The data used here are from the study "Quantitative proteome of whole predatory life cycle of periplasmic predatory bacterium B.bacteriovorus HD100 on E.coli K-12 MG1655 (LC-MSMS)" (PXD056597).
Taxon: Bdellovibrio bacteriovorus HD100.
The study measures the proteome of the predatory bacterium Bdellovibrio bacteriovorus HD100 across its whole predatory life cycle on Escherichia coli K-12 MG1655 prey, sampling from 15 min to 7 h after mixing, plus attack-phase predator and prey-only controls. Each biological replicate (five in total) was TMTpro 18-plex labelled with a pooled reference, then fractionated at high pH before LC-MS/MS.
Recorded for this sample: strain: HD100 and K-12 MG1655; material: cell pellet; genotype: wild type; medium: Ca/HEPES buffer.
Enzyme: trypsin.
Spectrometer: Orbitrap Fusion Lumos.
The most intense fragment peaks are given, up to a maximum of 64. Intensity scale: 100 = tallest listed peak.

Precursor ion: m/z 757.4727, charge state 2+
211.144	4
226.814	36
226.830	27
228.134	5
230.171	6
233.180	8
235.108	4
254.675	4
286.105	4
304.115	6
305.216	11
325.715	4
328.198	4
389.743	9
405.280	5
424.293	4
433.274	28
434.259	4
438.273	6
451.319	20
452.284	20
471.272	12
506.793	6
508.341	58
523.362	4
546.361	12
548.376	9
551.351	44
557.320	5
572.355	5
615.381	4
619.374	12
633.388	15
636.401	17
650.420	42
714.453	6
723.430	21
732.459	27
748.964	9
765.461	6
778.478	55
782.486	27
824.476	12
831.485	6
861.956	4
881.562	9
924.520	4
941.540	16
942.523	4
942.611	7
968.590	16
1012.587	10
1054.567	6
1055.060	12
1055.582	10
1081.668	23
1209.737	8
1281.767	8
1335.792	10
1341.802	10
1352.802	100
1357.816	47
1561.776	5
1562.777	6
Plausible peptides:
1. [TMTpro]-QLSVPIVQLGR 99%
Modifications: a TMTpro tag on the N-terminus | Molecular formula: C62[13C]7H121N17[15N]2O18 | Precursor mass error: -0.3 ppm | Bonds covered: 5 of 10 | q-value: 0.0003 | Protein's organism: Bdellovibrio bacteriovorus | Precursor neutral mass: 1512.931 Da | Residues the ladder does not order: P5-I6, V7-R11
Ion assignments:
211.144	4 none
226.814	36 none
226.830	27 none
228.134	5 none
230.171	6 none
233.180	8 none
235.108	4 none
254.675	4 none
286.105	4 none
304.115	6 none
305.216	11 cleaved tag
325.715	4 none
328.198	4 y3-NH3
389.743	9 none
405.280	5 a1
424.293	4 none
433.274	28 b1
434.259	4 none
438.273	6 int(PIVQ)
451.319	20 none
452.284	20 none
471.272	12 none
506.793	6 none
508.341	58 none
523.362	4 none
546.361	12 b2
548.376	9 none
551.351	44 none
557.320	5 none
572.355	5 y5
615.381	4 b3-H2O
619.374	12 none
633.388	15 b3
636.401	17 none
650.420	42 none
714.453	6 b4-H2O
723.430	21 none
732.459	27 b4
748.964	9 precursor-NH3++
765.461	6 y7-NH3
778.478	55 none
782.486	27 y7
824.476	12 none
831.485	6 none
861.956	4 none
881.562	9 y8
924.520	4 none
941.540	16 none
942.523	4 none
942.611	7 b6
968.590	16 y9
1012.587	10 none
1054.567	6 none
1055.060	12 none
1055.582	10 none
1081.668	23 y10
1209.737	8 none
1281.767	8 none
1335.792	10 none
1341.802	10 none
1352.802	100 none
1357.816	47 none
1561.776	5 none
1562.777	6 none
Likely also present: [TMTpro]-FVVQYATDSMTSQGK[TMTpro], charge 3, m/z 757.40; its peaks: 451.319 y1; 508.341 y2; 551.351 b2; 636.401 y3; 650.420 b3; 723.430 y4; 778.478 b4; 941.540 b5; 1012.587 b6